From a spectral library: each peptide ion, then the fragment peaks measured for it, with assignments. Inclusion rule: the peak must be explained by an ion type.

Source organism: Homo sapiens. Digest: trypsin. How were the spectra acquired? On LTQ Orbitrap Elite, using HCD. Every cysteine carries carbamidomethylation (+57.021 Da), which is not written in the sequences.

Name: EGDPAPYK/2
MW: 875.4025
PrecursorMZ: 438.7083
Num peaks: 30
129.10 11 y1-H2O
130.09 11 y1-NH3
136.08 3 imm. Y
141.10 13 PA-CO internal
147.11 23 y1
159.08 3 a2
169.06 21 b2-H2O
169.10 14 PA internal
173.06 2 GD internal
187.07 1 b2
233.13 22 PY-CO internal
261.12 16 PY internal
266.15 2 PAP internal
284.09 13 b3-H2O
284.12 1 DPA internal
288.16 44 y5++
292.17 3 y2-H2O
302.10 1 b3
310.18 21 y2
332.16 2 APY internal
381.14 24 b4-H2O
389.22 4 y3-H2O
407.23 100 y3
429.21 3 PAPY internal
452.18 3 b5-H2O
460.25 2 y4-H2O
478.27 30 y4
575.32 45 y5
690.35 3 y6
747.36 5 y7
Estimated confidence: 99%

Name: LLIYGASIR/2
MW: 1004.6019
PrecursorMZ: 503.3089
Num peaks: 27
136.08 11 imm. Y
158.09 1 y1-NH3
173.13 2 SI-CO internal
175.12 12 y1
199.18 74 a2
201.12 2 SI internal
221.09 2 YG internal
227.18 56 b2
249.16 11 IY-CO internal
271.18 3 y2-NH3
277.15 3 IY internal
288.20 2 y2
292.13 2 YGA internal
333.68 1 y6++
334.18 3 IYG internal
340.26 4 b3
358.21 3 y3-NH3
375.23 3 y3
446.27 3 y4
486.27 3 y5-NH3
648.35 1 y6-H2O
649.33 4 y6-NH3
666.36 100 y6
761.42 1 y7-H2O
762.42 1 y7-NH3
779.44 81 y7
892.53 12 y8
Estimated confidence: 99%

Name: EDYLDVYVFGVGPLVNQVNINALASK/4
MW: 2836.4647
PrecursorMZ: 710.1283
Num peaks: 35
120.08 100 imm. F
127.09 8 GP-CO internal
129.10 23 y1-H2O
136.08 92 imm. Y
155.08 16 GP internal
211.14 15 PL internal
214.12 16 VN internal
234.15 12 y2
243.11 11 NQ internal
245.08 14 b2
268.17 12 GPL internal
305.18 18 y3
342.18 13 VNQ internal
367.23 10 VGPL internal
392.18 13 DYL internal
408.14 13 b3
413.21 13 NINA internal
418.27 16 y4
489.30 16 y5
503.21 12 b4-H2O
586.32 10 y11++
603.34 44 y6
618.24 24 b5-H2O
636.25 16 b5
716.43 15 y7
717.30 15 b6-H2O
735.32 33 b6
813.45 10 y8-NH3
830.47 80 y8
880.37 14 b7-H2O
898.38 36 b7
929.54 30 y9
997.45 13 b8
1171.64 40 y11
1270.72 14 y12
Estimated confidence: 90%

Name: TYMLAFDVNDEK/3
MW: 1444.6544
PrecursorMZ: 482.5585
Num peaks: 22
120.08 100 imm. F
129.10 5 y1-H2O
136.08 7 imm. Y
147.11 10 y1
187.09 4 y3-H2O++
191.12 5 AF-CO internal
217.14 8 ML-CO internal
219.11 4 AF internal
230.08 5 ND internal
237.12 22 a2
245.13 6 ML internal
258.14 13 y2-H2O
263.10 6 FD internal
265.12 32 b2
276.15 12 y2
359.12 7 NDE internal
391.18 6 y3
396.16 12 b3
505.22 26 y4
509.23 4 b4
604.29 15 y5
719.32 20 y6
Estimated confidence: 99%

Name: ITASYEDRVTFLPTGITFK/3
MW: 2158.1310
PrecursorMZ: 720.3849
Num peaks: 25
120.08 100 imm. F
129.10 20 y1-H2O
130.09 10 y1-NH3
136.08 8 imm. Y
147.11 15 y1
159.08 11 AS internal
187.14 51 a2
197.13 36 b2-H2O
215.14 34 b2
249.12 7 TF internal
268.17 9 b3-H2O
294.18 17 y2
382.23 8 y7++
395.23 27 y3
565.33 13 y5
666.39 12 y6
747.91 7 y13++
763.43 67 y7
893.96 13 y15++
937.49 20 y16++
937.99 35 y16++ isotope
964.00 8 y17-H2O++
973.01 44 y17++
1023.53 44 y18++
1283.63 18 b11
Estimated confidence: 99%

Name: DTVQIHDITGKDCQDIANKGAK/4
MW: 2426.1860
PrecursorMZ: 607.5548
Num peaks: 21
129.10 38 y1-H2O
189.09 100 a2
199.07 19 b2-H2O
217.08 57 b2
275.17 19 y3
298.14 29 b3-H2O
366.18 15 IHD internal
588.35 42 y6
624.31 67 y17+++
662.00 14 y18+++
662.34 23 b12++
701.43 25 y7
702.84 19 y13++
704.68 16 y19+++
737.71 61 y20+++
753.37 25 y14++
809.91 18 y15++
816.46 18 y8
867.42 55 y16++
935.96 40 y17++
992.50 19 y18++
Estimated confidence: 99%